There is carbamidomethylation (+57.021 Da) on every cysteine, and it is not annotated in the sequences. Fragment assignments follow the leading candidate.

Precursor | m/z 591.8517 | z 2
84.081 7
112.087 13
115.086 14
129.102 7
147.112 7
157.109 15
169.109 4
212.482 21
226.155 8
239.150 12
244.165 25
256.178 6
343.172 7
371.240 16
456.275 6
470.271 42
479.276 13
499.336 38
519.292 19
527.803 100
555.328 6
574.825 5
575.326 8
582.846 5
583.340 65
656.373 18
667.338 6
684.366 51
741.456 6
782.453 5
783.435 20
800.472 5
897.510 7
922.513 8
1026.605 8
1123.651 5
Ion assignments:
147.11: y1
244.17: y2
499.34: y4
741.46: y6
1026.61: y9
343.17: b3
555.33: b5
684.37: b6
783.44: b7
470.27: b8++
129.10: y1-H2O
226.16: y2-H2O
667.34: b6-NH3
922.51: b8-NH3
656.37: a6
582.85: precursor-H2O++
583.34: precursor-NH3++
256.18: int. VR
84.08: imm(K-NH3)
112.09: imm(R-NH3)
Best match: RGEVIEVRPK
P(correct): 99%
PTMs: none
Chemical formula: C51H91N17O15
Precursor mass error: +0.7 ppm
Intensity explained: 58%
Bonds covered: 8 of 9
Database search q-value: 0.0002
Source protein: Large ribosomal subunit protein uL24 (rplX, N0B5A9)
Observed mass: 1181.689 Da

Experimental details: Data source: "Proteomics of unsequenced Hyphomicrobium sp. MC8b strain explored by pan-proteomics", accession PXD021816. In terms of species, the sample is from Hyphomicrobium sp. MC8b. Sample conditions: strain: MC8b; material: cells; medium: mineral minimal medium; time: exponential phase; genome: PRJEB40967. Cleavage enzyme: trypsin. The spectra were recorded on Q Exactive HF.